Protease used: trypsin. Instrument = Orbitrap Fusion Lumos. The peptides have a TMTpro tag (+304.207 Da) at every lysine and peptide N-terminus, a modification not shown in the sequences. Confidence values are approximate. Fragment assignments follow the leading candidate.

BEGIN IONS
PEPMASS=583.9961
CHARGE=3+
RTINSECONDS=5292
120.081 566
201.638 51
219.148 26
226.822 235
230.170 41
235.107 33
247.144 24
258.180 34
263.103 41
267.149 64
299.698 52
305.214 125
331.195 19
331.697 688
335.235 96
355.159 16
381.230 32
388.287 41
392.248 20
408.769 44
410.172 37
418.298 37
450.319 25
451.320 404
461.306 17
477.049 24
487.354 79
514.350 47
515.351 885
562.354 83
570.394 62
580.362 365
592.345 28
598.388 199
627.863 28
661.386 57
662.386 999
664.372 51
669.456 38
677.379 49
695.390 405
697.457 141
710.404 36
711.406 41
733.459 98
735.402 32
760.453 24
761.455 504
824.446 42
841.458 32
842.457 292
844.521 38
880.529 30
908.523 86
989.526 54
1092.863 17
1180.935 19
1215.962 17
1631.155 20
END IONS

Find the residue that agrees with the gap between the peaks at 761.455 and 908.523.
The gap comes to 147.068. The residue that fits is phenylalanine (F), residue mass 147.068.

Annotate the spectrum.
451.320 [y1]; 580.362 [y2]; 695.390 [y3]; 842.457 [y4]; 989.526 [y5]; 515.351 [b2]; 662.386 [b3]; 761.455 [b4]; 908.523 [b5]; 562.354 [y2-H2O]; 677.379 [y3-H2O]; 824.446 [y4-H2O]; 598.388 [b3-CH4SO]; 697.457 [b4-CH4SO]; 844.521 [b5-CH4SO]; 487.354 [a2]; 733.459 [a4]; 880.529 [a5]; 219.148 [int(VF-CO)]; 235.107 [int(FD-CO)]; 247.144 [int(VF)]; 263.103 [int(FD)]; 410.172 [int(FFD)]; 120.081 [immonium F]; 305.214 [tag ion]

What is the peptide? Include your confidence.
1. PLM(ox)VFFDEK - 0.99

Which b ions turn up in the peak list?
b2, b3, b4 and b5.

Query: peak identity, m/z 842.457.
The ion observed at m/z 842.457 is y4. It represents the last 4 residues (FDEK), charge 1+.

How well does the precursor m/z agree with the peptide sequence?
m/z (calc) = 583.9962; error = -0.2 ppm.

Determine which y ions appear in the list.
y1, y2, y3, y4 and y5.